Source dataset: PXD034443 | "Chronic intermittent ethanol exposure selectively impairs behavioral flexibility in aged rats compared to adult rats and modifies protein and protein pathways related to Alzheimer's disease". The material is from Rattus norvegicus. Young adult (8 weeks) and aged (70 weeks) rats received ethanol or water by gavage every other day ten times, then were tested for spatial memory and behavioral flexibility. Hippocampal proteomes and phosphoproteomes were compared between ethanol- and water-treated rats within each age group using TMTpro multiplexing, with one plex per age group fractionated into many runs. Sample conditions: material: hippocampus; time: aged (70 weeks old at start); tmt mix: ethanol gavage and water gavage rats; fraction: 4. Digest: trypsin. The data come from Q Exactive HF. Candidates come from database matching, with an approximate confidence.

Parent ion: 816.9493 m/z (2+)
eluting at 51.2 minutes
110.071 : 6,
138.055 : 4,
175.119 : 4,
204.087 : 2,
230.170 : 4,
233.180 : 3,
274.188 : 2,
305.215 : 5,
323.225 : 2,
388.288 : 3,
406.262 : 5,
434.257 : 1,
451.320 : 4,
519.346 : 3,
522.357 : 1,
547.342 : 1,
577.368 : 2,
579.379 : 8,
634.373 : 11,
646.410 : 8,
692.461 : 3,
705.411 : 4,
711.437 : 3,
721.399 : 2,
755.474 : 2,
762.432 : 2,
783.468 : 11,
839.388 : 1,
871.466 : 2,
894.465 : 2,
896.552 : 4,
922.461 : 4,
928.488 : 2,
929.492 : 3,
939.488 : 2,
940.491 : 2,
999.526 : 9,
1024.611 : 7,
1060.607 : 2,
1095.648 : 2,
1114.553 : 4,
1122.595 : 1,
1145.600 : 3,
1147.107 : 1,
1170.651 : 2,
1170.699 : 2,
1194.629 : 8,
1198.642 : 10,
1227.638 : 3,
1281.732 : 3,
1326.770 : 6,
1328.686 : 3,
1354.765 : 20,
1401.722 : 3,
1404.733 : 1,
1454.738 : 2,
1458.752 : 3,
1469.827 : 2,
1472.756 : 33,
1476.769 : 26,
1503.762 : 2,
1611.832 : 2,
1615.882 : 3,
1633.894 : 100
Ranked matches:
#1 (tmtpro)-TIDAGC(cam)K(tmtpro)PY (99%)
Modifications: a TMTpro tag on the N-terminus, carbamidomethylation on C6 and a TMTpro tag on K7
Precursor error: +0.1 ppm
Cleavages seen: 7 of 8
Organism: Rattus norvegicus
Observed mass: 1631.884 Da
Cleavage: one end was not made by the enzyme
Residues whose order the peaks leave open: P8-Y9
Identified fragments: 305.22 cleaved tag | 406.26 b1 | 519.35 b2 | 634.37 b3 | 705.41 b4 | 711.44 y3 | 762.43 b5 | 871.47 y4 | 894.47 a6 | 922.46 b6 | 928.49 y5 | 999.53 y6 | 1114.55 y7 | 1227.64 y8 | 1326.77 a7 | 1354.77 b7